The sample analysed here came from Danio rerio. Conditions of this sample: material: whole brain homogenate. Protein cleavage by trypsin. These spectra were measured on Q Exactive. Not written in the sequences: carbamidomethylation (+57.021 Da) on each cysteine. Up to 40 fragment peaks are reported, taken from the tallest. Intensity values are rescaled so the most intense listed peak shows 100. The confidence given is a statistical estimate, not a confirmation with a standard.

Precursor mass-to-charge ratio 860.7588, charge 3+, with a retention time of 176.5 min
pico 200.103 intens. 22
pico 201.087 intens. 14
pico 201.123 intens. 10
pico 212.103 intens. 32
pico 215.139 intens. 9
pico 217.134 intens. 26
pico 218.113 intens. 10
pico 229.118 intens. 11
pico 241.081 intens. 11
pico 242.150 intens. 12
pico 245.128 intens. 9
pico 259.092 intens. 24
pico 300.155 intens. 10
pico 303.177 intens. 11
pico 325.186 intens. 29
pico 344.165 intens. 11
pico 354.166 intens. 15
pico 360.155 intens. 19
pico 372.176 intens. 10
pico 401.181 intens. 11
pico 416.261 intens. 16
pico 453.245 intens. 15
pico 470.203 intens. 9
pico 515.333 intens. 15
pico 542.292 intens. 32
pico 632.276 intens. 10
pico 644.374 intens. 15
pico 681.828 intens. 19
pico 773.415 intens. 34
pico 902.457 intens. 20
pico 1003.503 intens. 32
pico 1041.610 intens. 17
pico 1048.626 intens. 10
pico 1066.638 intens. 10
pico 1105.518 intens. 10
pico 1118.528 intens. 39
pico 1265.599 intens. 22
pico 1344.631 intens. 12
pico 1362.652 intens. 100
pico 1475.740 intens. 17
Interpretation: EEIFGPVM[+15.9949]SVLPFDTEEEVLQR
Conf.: 99%
Elemental formula: C115H178N26O39S
Calculated mass: 2579.2465 Da
Precursor mass error: +3.1 ppm
Explained intensity: 68%
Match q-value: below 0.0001
Observed mass: 2579.255 Da
Fragment ions:
1362.652  y11
1118.528  y9
773.415  y6
1003.503  y8
217.134  internal PF-CO
259.092  b2
1265.599  y10
902.457  y7
360.155  internal PFD
681.828  y11++
1475.740  y12
416.261  y3
644.374  y5
515.333  y4
354.166  b3-H2O
1344.631  y11-H2O
242.150  internal LQ
241.081  b2-H2O
344.165  internal PVM[+15.9949]
303.177  y2
229.118  internal EV
201.123  internal EV-CO
372.176  b3
1105.518  b10
245.128  internal PF